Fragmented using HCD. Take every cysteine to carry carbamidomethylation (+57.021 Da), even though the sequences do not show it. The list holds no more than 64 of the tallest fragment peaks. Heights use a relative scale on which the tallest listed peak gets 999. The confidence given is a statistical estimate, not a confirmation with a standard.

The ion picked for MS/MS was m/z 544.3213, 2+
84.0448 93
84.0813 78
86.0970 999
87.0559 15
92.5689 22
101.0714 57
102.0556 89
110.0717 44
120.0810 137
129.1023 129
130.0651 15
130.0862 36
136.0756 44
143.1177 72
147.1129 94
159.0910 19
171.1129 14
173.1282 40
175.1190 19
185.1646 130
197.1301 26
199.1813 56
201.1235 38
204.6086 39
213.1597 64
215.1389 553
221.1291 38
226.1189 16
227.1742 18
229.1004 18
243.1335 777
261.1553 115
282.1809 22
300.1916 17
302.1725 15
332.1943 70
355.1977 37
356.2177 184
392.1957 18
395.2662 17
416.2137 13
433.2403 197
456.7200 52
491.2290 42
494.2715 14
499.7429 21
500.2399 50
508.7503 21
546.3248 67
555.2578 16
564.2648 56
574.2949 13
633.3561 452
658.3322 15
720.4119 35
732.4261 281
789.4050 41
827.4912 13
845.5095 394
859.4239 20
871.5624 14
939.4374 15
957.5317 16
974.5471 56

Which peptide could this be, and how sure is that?
1) LELVSITANK: secure, 99%

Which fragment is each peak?
84.04 E-H2O immonium, 84.08 K-NH3 immonium, 86.10 L/I immonium, 87.06 N immonium, 102.06 E immonium, 129.10 y_1-H2O, 130.09 y_1-NH3, 147.11 y_1, 173.13 int SI-CO, 185.16 int LV-CO, 201.12 int SI, 213.16 int LV, 215.14 a_2, 243.13 b_2, 261.16 y_2, 282.18 int LVS-H2O, 300.19 int LVS, 302.17 int SIT, 332.19 y_3, 356.22 b_3, 416.21 y_4-NH3, 433.24 y_4, 546.32 y_5, 633.36 y_6, 732.43 y_7, 827.49 b_8, 845.51 y_8, 957.53 y_9-NH3, 974.55 y_9

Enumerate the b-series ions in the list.
b2, b3 and b8.

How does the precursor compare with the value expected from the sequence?
Theoretical m/z = 544.3215, thus error = -0.4 ppm.